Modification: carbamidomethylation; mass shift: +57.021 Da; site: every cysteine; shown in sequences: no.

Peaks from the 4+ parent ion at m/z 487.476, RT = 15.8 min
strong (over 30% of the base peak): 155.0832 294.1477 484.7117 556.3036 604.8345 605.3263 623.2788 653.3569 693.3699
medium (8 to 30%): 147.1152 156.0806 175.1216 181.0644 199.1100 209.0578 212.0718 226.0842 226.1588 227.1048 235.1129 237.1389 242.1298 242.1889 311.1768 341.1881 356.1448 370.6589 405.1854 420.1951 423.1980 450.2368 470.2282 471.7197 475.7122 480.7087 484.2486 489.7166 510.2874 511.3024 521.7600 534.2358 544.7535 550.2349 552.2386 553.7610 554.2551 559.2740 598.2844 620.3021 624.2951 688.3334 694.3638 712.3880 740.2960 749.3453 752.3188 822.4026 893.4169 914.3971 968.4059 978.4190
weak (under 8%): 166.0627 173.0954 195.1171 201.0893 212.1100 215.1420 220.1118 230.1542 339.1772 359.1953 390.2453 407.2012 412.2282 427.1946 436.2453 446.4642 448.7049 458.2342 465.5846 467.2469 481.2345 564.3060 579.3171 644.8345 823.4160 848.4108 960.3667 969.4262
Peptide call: HREDSDVEMVEDDSRK - 90%
Theoretical neutral mass: 1945.8436 Da
Bonds covered: 8 of 15
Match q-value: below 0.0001
From protein: DNA mismatch repair protein Mlh1 (MLH1, P40692)
Protein positions: 473-488
Protein's organism: Homo sapiens
Order not shown by the fragments: H1-E3, D4-D6, V7-E8, S14-R15
Interpreted peaks:
y(1): 147.12
b(3)++: 212.11
b(6)++: 370.66
y(3): 390.25
b(8)++: 484.71
b(9)++: 550.23
y(5): 620.30
b(6): 740.30
y(6): 749.35
y(7): 848.41
b(8): 968.41

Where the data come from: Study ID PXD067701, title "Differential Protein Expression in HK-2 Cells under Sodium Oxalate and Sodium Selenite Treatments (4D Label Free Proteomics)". Species of origin: Homo sapiens. Recorded for this sample: strain: HK-2; material: cells; treatment: sodium oxalate. Proteins were cut into peptides with trypsin. Instrument: Q Exactive (fragmentation by HCD).